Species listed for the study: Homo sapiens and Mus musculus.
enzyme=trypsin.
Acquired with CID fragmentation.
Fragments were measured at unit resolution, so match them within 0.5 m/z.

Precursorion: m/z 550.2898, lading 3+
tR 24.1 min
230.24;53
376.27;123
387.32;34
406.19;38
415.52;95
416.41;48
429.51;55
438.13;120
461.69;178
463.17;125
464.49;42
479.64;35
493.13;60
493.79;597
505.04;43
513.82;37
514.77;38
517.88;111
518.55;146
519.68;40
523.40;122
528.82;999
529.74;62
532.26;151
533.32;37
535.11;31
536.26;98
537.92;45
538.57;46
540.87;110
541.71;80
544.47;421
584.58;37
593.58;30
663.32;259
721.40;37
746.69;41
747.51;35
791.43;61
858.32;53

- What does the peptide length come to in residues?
  It contains 10 residues.

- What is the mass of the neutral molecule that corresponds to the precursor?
  The calculation (m/z − 1.00728) × 3 returns 1647.848 Da.

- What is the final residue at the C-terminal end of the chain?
  Lysine (K)

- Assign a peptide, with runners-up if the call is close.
  (tmt)-SPM(ox)C(cam)HQLSSK(tmt) 99%

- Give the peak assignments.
  y1 = 376.27; y2 = 463.17; b6^2 = 493.79; y3-18 = 532.26; y7-17^2 or y7-18^2 = 536.26; p-18^3 = 544.47; y4 = 663.32; b4 = 721.40; y5 = 791.43; b5 = 858.32